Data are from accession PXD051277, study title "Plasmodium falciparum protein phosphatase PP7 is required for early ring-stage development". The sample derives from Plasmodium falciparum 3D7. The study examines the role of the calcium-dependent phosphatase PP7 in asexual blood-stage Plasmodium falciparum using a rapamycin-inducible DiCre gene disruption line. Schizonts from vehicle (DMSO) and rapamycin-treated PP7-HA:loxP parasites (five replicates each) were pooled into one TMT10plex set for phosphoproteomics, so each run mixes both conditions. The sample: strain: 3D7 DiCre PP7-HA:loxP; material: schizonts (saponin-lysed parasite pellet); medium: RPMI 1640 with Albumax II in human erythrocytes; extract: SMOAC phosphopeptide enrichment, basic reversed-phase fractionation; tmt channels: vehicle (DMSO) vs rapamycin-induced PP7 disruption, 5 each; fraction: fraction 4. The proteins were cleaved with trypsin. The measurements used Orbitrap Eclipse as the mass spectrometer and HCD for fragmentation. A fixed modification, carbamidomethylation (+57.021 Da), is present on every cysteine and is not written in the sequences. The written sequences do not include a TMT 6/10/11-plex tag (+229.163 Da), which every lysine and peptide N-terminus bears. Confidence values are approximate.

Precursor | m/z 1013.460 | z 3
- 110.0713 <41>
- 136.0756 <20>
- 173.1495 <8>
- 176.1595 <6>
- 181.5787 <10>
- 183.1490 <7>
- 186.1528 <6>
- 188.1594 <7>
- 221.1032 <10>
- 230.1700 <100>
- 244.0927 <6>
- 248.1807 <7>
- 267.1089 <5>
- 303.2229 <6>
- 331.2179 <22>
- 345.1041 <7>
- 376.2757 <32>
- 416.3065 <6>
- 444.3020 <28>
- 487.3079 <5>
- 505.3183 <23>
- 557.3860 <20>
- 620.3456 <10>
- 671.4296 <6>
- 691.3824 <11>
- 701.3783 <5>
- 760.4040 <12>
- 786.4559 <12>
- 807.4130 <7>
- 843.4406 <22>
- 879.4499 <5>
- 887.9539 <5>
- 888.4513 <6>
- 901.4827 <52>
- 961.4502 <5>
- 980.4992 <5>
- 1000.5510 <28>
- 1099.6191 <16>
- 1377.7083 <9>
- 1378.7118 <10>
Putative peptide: TIINDDVVYDINEEHT[+79.9663]S[+79.9663]ADEK (strong, 95%)
Modified residues: phosphorylation on T16 and phosphorylation on S17 | Chemical formula: C118[13C]8H200N28[15N]2O52P2 | Calculated mass: 3037.3612 Da | Explained intensity: 80% | Backbone bonds with an ion: 13 of 20 | Protein match: CCR4-NOT transcription complex subunit 2, putative (PF3D7_1128600, Q8II77) | Protein's organism: Plasmodium falciparum | Stretches of unproven order: Y9-D10, I11-S17
Annotated peaks: imm. H = 110.07, imm. Y = 136.08, intact tag = 230.17, internal NE = 244.09, internal EH = 267.11, a1 = 303.22, b1 = 331.22, internal NDD = 345.10, y1 = 376.28, a2 = 416.31, b2 = 444.30, y2-H2O = 487.31, y2 = 505.32, b3 = 557.39, y3 = 620.35, b4 = 671.43, y4 = 691.38, y5-H3PO4 = 760.40, b5 = 786.46, b6 = 901.48, b7 = 1000.55, b8 = 1099.62, b10 = 1377.71, b10 iso1 = 1378.71